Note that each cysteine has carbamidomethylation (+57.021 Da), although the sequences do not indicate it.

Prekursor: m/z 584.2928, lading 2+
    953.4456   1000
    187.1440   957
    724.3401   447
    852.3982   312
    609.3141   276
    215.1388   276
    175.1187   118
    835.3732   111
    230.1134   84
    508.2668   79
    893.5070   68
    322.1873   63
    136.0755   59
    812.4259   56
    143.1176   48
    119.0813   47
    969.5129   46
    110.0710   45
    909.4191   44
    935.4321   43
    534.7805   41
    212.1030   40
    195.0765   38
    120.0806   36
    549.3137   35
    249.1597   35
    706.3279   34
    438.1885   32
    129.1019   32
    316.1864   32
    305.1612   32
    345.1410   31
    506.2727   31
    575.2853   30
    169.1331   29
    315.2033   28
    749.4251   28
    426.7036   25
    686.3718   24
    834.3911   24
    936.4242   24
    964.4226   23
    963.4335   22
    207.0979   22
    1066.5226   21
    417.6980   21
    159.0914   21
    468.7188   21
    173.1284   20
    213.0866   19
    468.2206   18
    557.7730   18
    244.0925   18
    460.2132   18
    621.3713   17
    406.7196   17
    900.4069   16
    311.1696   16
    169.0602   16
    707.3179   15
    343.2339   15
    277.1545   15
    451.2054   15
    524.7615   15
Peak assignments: immonium Y at 136.0755, y1 at 175.1187, a2 at 187.1440, b2 at 215.1388, int(ETN) at 345.1410, y7-18(2+) at 468.2206, y7-17(2+) at 468.7188, y8-18(2+) at 524.7615, precursor-18(2+) at 575.2853, y7-18 at 935.4321, y7-17 at 936.4242, y7 at 953.4456, y8 at 1066.5226
Peptide candidates:
#1 TIDETNYRR (0.50)
Measured neutral mass: 1166.571 Da

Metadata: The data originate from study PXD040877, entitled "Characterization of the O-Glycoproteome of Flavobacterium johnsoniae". The sample under study is from Flavobacterium johnsoniae UW101. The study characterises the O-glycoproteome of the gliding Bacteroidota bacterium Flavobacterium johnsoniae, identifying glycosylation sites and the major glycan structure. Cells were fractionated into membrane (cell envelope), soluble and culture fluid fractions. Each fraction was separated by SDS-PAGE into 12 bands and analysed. Experimental condition: strain: UW101; extract: SDS-PAGE gel bands, trypsin digest. Proteins were proteolysed with trypsin. Spectra were acquired on Orbitrap Fusion Lumos.